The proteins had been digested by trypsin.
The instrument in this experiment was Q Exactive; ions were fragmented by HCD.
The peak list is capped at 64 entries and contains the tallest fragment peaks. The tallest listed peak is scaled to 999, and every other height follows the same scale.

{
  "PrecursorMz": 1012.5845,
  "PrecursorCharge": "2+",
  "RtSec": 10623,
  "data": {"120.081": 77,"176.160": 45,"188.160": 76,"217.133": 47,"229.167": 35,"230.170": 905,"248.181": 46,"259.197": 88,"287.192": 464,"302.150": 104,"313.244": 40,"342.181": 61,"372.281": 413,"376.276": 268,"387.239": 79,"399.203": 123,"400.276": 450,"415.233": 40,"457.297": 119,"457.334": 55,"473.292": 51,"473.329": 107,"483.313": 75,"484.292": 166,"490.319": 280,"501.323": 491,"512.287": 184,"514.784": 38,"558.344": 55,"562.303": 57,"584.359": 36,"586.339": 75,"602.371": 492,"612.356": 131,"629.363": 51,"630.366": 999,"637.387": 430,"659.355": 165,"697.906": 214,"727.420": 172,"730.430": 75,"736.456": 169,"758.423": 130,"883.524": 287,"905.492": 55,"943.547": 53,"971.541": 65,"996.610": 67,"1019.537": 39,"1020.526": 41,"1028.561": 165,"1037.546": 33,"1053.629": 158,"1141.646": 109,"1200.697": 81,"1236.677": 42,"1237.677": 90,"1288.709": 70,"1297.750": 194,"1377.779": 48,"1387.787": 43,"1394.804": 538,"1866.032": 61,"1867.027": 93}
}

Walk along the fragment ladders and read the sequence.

The uncharged mass of the precursor at m/z 1012.5845 (2+) is 2023.154 Da.

y series, reading in from the C-terminus, initial value water plus a proton (19.018):
y1 376.276: +357.258 = K(+229.16)
y2 490.319: +114.043 = N
y3 637.387: +147.068 = F
y4 736.456: +99.069 = V
y5 883.524: +147.068 = F
y6 996.610: +113.086 = L/I
y7 1053.629: +57.019 = G
y8 1200.697: +147.068 = F
y9 1297.750: +97.053 = P
y10 1394.804: +97.054 = P
The gap from the last y ion to the whole peptide (MH+) is 629.36, which corresponds to unidentified residues

b series, N-terminal residue first, counted from a proton (1.007):
b1 287.192: +286.185 = G with the terminal +229.16
b2 400.276: +113.084 = L/I
b3 501.323: +101.047 = T
b4 630.366: +129.043 = E
b5 727.420: +97.054 = P
b7 971.541: +244.121 = a mass that would fit F + P, or L/I + M
b8 1028.561: +57.020 = G
b9 1141.646: +113.085 = L/I
b10 1288.709: +147.063 = F
b11 1387.787: +99.078 = V
MH+ less water exceeds the last b ion by 618.36, corresponding to unidentified residues

The assignment is (+229.16)-GITEPPFGIFVFNK(+229.16), and calculation gives its mass as 2023.155 Da. The steps do not tell L from I, so the letters chosen there are not shown by the ladders.

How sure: 99%
Explained peaks: immonium F (120.08), whole tag (230.17), a1 (259.20), b1 (287.19), int. PFG (302.15), int. PPF (342.18), a2 (372.28), y1 (376.28), int. PPFG (399.20), b2 (400.28), int. PFGI (415.23), y2-NH3 (473.29), a3 (473.33), b3-H2O (483.31), y2 (490.32), b3 (501.32), int. PPFGI (512.29), int. PFGIF (562.30), a4 (602.37), b4-H2O (612.36), b4 (630.37), y3 (637.39), int. PPFGIF (659.36), y10++ (697.91), b5 (727.42), y4 (736.46), y5 (883.52), a7 (943.55), b7 (971.54), y6 (996.61), b8 (1028.56), y7 (1053.63), b9 (1141.65), y8 (1200.70), b10 (1288.71), y9 (1297.75), y10-NH3 (1377.78), b11 (1387.79), y10 (1394.80)